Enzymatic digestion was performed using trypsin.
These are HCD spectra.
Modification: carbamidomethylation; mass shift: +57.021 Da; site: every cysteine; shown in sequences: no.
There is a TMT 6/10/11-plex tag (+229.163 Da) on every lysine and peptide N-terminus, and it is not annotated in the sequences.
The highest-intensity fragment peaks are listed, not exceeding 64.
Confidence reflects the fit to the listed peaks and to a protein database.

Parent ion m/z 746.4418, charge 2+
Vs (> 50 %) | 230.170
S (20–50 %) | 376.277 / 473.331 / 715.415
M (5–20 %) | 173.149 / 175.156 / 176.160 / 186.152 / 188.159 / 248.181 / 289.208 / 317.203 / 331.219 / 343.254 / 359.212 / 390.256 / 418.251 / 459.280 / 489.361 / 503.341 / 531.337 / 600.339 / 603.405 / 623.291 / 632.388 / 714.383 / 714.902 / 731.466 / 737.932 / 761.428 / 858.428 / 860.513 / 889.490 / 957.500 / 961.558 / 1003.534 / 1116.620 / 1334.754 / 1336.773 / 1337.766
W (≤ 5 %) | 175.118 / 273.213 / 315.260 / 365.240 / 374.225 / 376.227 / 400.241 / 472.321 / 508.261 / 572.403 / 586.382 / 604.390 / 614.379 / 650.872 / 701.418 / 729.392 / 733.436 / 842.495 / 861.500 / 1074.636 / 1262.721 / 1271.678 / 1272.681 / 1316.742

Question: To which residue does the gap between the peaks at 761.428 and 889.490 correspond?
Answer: The separation is 128.062, consistent with glutamine (Q) at residue mass 128.059.

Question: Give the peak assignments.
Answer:
y1	376.277
y2	489.361
y3	603.405
y4	731.466
y5	860.513
y6	961.558
y7	1074.636
b1	317.203
b2	418.251
b3	531.337
b4	632.388
b5	761.428
b6	889.490
b7	1003.534
b8	1116.620
y3-NH3	586.382
y5-H2O	842.495
b2-H2O	400.241
b4-H2O	614.379
a1	289.208
a2	390.256
a3	503.341
a4	604.390
a5	733.436
p-NH3^2	737.932
whole tag	230.170

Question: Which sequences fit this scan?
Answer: {"STLTEQNIK": "confident, 99%"}

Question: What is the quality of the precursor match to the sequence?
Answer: m/z (calc) = 746.4428; error = -1.3 ppm.

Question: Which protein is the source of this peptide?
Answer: Zinc finger, MYM domain containing 1 (Zmym1, Q3TJB1, Mus musculus), residues 285 to 293.

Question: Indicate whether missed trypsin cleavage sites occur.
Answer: None were missed.